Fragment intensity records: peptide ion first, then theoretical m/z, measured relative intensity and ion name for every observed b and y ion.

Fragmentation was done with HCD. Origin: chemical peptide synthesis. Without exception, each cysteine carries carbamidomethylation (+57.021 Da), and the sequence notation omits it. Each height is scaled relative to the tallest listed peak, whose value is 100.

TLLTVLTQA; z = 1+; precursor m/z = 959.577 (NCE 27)
215.139	37	b2+
218.114	23	y2+
319.161	28	y3+
328.223	36	b3+
429.271	70	b4+
432.245	27	y4+
528.339	100	b5+
531.314	20	y5+
632.361	14	y6+
641.423	62	b6+
742.471	39	b7+
870.529	20	b8+

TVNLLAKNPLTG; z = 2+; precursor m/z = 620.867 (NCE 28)
177.087	66	y2+
201.123	69	b2+
290.171	2	y3+
315.166	100	b3+
370.737	2	b7++
387.224	33	y4+
407.245	2	y8++
427.758	19	b8++
428.250	54	b4+
476.285	20	b9++
501.267	14	y5+
520.809	1	y10++
532.827	3	b10++
541.334	16	b5+
583.351	7	b11++
612.372	16	b6+
629.362	25	y6+
700.399	65	y7+
740.466	9	b7+
813.483	52	y8+
854.509	65	b8+
926.567	9	y9+
951.562	2	b9+
1040.610	21	y10+
1064.646	14	b10+

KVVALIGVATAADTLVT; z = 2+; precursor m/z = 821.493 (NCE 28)
120.066	6	y1+
219.134	24	y2+
228.171	3	b2+
327.239	11	b3+
398.276	12	b4+
476.813	3	b10++
511.360	24	b5+
512.332	9	b11++
547.850	13	b12++
605.364	21	b13++
624.444	46	b6+
655.888	100	b14++
681.466	6	b7+
712.430	6	b15++
780.534	36	b8+
851.571	14	b9+
952.619	11	b10+
1023.656	15	b11+
1094.693	12	b12+
1209.720	10	b13+
1310.768	22	b14+
1423.852	8	b15+

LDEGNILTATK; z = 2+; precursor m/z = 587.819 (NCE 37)
147.113	100	y1+
229.118	85	b2+
248.160	47	y2+
319.198	48	y3+
420.245	83	y4+
531.277	26	y10++
533.329	84	y5+
646.413	30	y6+
817.478	26	y8+
946.520	48	y9+
1061.547	36	y10+

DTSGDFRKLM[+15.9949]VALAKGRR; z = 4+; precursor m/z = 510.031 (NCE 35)
175.119	21	y1+
194.624	1	y3++
217.082	25	b2+
258.672	3	y4++
294.190	4	y5++
331.220	1	y2+
350.732	4	y6++
361.135	1	b4+
377.566	1	y10+++
386.251	7	y7++
388.242	6	y3+
420.264	1	y11+++
435.785	9	y8++
509.303	6	y9++
516.336	6	y4+
521.321	45	y13+++
559.663	6	y14+++
565.845	2	y10++
578.670	36	y15+++
607.681	100	y16+++
621.668	1	b17+++
629.892	1	y11++
641.363	4	y17+++
700.458	3	y6+
771.495	2	y7+
825.438	1	b15++

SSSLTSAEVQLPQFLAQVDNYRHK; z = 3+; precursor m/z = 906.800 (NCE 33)
147.113	20	y1+
175.071	27	b2+
262.103	30	b3+
302.172	22	y4++
476.235	20	b5+
603.336	12	y4+
717.379	60	y5+
808.421	93	y13++
832.406	39	y6+
864.963	29	y14++
928.992	21	y15++
931.474	33	y7+
978.526	26	y16++
1059.533	36	y8+
1130.570	60	y9+
1172.606	14	y20++
1243.654	28	y10+
1390.723	23	y11+
1615.834	100	y13+

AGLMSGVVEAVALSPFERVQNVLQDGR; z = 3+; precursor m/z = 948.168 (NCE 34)
129.066	4	b2+
175.119	15	y1+
232.140	67	y2+
242.150	36	b3+
347.167	6	y3+
373.190	4	b4+
460.222	8	b5+
475.226	3	y4+
517.244	5	b6+
588.310	19	y5+
592.828	6	y10++
616.312	12	b7+
657.350	3	y11++
687.378	3	y6+
715.381	5	b8+
779.410	17	y13++
801.421	5	y7+
822.926	23	y14++
844.423	3	b9+
879.468	21	y15++
914.987	39	y16++
929.480	3	y8+
964.521	30	y17++
1000.040	49	y18++
1028.548	4	y9+
1064.561	75	y19++
1114.095	100	y20++
1163.629	17	y21++
1184.638	4	b23++
1184.649	4	y10+
1192.140	54	y22++
1235.656	30	y23++
1301.176	6	y24++

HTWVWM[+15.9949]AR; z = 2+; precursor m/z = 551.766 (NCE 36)
175.119	27	y1+
239.114	100	b2+
246.156	11	y2+
393.191	5	y3+
425.193	8	b3+
524.262	7	b4+
579.271	22	y4+
678.339	24	y5+
710.341	2	b5+
864.419	37	y6+
965.466	22	y7+

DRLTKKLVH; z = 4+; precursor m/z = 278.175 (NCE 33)
156.077	100	y1+
255.145	27	y2+
272.135	34	b2+
312.713	4	y5++
368.229	13	y3+
385.219	4	b3+
486.267	4	b4+
496.324	16	y4+

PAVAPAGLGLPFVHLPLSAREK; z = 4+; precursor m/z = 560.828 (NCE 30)
147.113	3	y1+
169.097	3	b2+
268.166	4	b3+
339.203	19	b4+
400.735	8	y7++
465.270	17	y12+++
507.293	3	b6+
525.806	4	y9++
564.314	35	b7+
575.341	8	y10++
590.326	3	y5+
634.703	2	y18+++
648.875	7	y11++
677.398	4	b8+
697.401	100	y12++
734.420	40	b9+
753.943	4	y13++
782.454	29	y14++
800.462	28	y7+
867.507	5	y16++
913.547	5	y8+
1050.605	6	y9+

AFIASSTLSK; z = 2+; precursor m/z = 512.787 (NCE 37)
147.113	12	y1+
219.113	75	b2+
234.145	35	y2+
332.197	11	b3+
347.229	20	y3+
448.277	12	y4+
535.309	16	y5+
622.341	55	y6+
693.378	100	y7+
806.462	50	y8+
953.530	1	y9+

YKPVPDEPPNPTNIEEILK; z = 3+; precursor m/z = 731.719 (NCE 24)
147.113	5	y1+
260.197	6	y2+
292.166	49	b2+
293.173	6	b5++
372.729	1	y6++
373.281	3	y3+
389.218	1	b3+
415.208	4	b7++
429.750	1	y7++
463.735	17	b8++
488.287	22	b4+
502.324	3	y4+
512.261	9	b9++
528.800	100	y9++
569.282	25	b10++
585.340	2	b5+
585.822	1	y10++
617.809	3	b11++
631.366	12	y5+
634.348	10	y11++
668.333	10	b12++
682.875	100	y12++
700.366	6	b6+
725.354	3	b13++
744.450	11	y6+
747.396	1	y13++
781.896	2	b14++
804.909	1	y14++
829.409	42	b7+
853.436	52	y15++
858.493	35	y7+
902.970	1	y16++
910.939	1	b16++
926.462	8	b8+
951.496	32	y17++
959.541	11	y8+
967.481	2	b17++
1015.544	1	y18++
1023.515	1	b9+
1024.023	1	b18++
1056.594	55	y9+
1137.557	35	b10+
1170.636	8	y10+
1267.689	14	y11+
1335.658	1	b12+
1364.742	5	y12+
1493.785	1	y13+
1705.864	1	y15+

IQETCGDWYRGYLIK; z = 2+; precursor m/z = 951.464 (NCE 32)
147.113	47	y1+
242.150	100	b2+
260.197	44	y2+
371.193	37	b3+
373.281	18	y3+
472.240	10	b4+
536.344	4	y4+
549.808	4	y8++
593.366	13	y5+
632.271	2	b5+
683.796	8	b11++
715.848	7	y11++
749.467	15	y6+
765.328	22	b12++
766.372	22	y12++
804.319	11	b7+
821.870	18	b13++
830.893	32	y13++
894.922	31	y14++
912.530	17	y7+
1098.609	47	y8+
1213.636	10	y9+
1270.658	31	y10+
1309.563	6	b10+
1366.584	5	b11+
1430.688	30	y11+
1529.648	12	b12+
1531.736	27	y12+
1642.732	17	b13+
1660.779	22	y13+
1755.816	4	b14+

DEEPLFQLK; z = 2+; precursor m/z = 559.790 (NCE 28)
147.113	4	y1+
245.077	65	b2+
260.197	6	y2+
324.708	2	y5++
373.234	22	y6++
374.119	18	b3+
388.255	7	y3+
437.755	1	y7++
471.172	1	b4+
535.324	14	y4+
584.256	1	b5+
648.408	7	y5+
731.325	1	b6+
745.461	100	y6+
859.383	1	b7+
874.503	17	y7+
972.467	1	b8+